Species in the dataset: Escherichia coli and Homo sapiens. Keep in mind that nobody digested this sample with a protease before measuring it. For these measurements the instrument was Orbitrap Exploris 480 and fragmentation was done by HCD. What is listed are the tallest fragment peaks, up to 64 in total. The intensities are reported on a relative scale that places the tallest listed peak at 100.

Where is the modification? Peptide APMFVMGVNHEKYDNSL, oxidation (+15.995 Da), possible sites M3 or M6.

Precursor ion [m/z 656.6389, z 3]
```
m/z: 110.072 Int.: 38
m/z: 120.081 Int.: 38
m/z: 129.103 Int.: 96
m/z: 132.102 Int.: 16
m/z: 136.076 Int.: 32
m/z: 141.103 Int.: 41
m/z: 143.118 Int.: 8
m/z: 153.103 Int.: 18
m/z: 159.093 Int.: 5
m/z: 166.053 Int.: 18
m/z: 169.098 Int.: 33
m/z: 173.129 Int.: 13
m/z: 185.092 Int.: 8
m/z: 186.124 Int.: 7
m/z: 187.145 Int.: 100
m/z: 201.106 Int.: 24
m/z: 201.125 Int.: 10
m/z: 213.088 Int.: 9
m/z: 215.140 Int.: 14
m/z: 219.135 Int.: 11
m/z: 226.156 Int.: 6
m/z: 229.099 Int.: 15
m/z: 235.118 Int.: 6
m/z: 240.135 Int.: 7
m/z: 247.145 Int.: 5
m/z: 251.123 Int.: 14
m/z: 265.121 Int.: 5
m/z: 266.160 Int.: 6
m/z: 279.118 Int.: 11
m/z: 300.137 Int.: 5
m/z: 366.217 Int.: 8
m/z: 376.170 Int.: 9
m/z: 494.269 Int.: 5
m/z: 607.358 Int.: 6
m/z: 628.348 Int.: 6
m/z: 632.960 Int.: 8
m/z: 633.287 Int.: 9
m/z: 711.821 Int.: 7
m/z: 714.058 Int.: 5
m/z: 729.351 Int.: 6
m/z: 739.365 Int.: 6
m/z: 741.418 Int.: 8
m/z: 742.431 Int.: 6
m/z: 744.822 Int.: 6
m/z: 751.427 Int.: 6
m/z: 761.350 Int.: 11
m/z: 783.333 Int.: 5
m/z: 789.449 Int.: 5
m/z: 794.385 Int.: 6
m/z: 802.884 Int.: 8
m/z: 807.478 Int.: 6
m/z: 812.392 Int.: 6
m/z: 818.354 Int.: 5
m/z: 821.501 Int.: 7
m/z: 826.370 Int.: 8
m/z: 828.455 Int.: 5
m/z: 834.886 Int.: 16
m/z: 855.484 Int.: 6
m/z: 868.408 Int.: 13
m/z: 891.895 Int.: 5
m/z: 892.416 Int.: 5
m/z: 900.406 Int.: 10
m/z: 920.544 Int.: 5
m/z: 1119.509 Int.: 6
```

Take y12 2+ at 711.821, y13 2+ at 761.350 and y14 2+ at 834.886: this evidence fits M6 and not M3. The peptide is APMFVM(ox)GVNHEKYDNSL, with the modification on M6.

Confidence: 99%
Marked peaks:
110.072	Imm-H
120.081	Imm-F
132.102	y1
136.076	Imm-Y
141.103	a2
169.098	b2
201.125	y2-H2O
219.135	y2
300.137	b3
376.170	int. PMF
632.960	y16 3+
711.821	y12 2+
739.365	y6
761.350	y13 2+
826.370	y14-NH3 2+
834.886	y14 2+
868.408	y7
891.895	y15-NH3 2+
900.406	y15 2+
1119.509	y9